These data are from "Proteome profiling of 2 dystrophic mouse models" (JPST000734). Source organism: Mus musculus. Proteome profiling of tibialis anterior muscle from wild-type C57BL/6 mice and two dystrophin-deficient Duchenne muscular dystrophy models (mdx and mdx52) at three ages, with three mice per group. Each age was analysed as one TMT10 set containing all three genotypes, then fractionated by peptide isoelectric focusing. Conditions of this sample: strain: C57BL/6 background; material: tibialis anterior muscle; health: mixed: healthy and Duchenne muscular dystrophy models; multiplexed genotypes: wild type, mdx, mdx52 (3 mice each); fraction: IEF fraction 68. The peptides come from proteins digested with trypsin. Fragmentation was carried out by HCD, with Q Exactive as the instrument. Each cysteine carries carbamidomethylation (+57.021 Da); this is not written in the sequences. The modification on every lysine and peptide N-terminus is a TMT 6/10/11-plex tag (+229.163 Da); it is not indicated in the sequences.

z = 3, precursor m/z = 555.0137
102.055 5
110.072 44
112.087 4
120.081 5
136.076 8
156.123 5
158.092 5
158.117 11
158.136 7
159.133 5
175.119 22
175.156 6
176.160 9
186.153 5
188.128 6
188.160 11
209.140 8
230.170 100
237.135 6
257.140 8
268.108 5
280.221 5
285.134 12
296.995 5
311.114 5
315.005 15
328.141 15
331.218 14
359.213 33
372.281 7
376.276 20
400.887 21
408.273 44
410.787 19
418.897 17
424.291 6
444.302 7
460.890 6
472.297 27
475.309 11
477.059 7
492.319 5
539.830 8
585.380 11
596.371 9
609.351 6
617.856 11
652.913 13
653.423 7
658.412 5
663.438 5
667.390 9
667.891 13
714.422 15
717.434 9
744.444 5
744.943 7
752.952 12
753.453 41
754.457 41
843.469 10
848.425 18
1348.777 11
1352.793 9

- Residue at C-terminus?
  Residue: lysine (K).

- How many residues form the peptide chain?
  A total of 8 residues.

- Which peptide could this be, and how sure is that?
  * ELIEESKK, probability 0.99

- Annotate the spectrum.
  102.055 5 immonium E
110.072 44 ?
112.087 4 ?
120.081 5 ?
136.076 8 ?
156.123 5 ?
158.092 5 ?
158.117 11 ?
158.136 7 ?
159.133 5 ?
175.119 22 ?
175.156 6 ?
176.160 9 ?
186.153 5 ?
188.128 6 ?
188.160 11 ?
209.140 8 ?
230.170 100 tag ion
237.135 6 ?
257.140 8 ?
268.108 5 ?
280.221 5 ?
285.134 12 ?
296.995 5 ?
311.114 5 ?
315.005 15 ?
328.141 15 ?
331.218 14 a1
359.213 33 b1
372.281 7 ?
376.276 20 y1
400.887 21 ?
408.273 44 ?
410.787 19 y3++
418.897 17 ?
424.291 6 ?
444.302 7 a2
460.890 6 ?
472.297 27 b2
475.309 11 y4++
477.059 7 ?
492.319 5 ?
539.830 8 y5++
585.380 11 b3
596.371 9 y6++
609.351 6 ?
617.856 11 ?
652.913 13 y7++
653.423 7 ?
658.412 5 ?
663.438 5 ?
667.390 9 ?
667.891 13 ?
714.422 15 b4
717.434 9 ?
744.444 5 ?
744.943 7 ?
752.952 12 ?
753.453 41 ?
754.457 41 ?
843.469 10 b5
848.425 18 ?
1348.777 11 ?
1352.793 9 ?

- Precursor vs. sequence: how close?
  Error +1.2 ppm vs. calculated m/z 555.0130.